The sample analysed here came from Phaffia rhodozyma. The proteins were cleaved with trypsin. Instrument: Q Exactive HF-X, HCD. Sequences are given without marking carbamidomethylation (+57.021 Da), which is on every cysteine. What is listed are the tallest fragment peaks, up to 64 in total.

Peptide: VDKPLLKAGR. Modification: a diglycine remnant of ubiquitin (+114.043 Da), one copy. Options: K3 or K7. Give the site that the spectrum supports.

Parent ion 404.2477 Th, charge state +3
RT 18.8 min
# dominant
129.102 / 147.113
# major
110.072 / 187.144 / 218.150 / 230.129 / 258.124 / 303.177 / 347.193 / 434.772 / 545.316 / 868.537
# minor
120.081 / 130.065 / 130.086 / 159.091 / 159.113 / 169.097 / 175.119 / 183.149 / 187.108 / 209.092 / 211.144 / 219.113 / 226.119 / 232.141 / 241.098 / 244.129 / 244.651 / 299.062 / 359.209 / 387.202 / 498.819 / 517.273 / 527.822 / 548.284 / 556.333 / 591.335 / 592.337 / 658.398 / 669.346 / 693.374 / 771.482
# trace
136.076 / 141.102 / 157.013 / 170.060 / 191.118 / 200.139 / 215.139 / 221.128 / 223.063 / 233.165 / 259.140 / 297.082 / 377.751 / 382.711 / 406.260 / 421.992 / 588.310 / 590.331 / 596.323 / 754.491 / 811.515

VDKPLLK(gg)AGR, with K7 as the site. Modification at K7 explains y_7++ at 434.772, y_4+ at 545.316 and y_7+ at 868.537; modification at K3 does not.

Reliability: firm
Assignments:
868.537  y_7+
303.177  y_3+
434.772  y_7++
545.316  y_4+
658.398  y_5+
498.819  y_8++
175.119  y_1+
232.141  y_2+
556.333  y_9++
771.482  y_6+
187.108  a_2+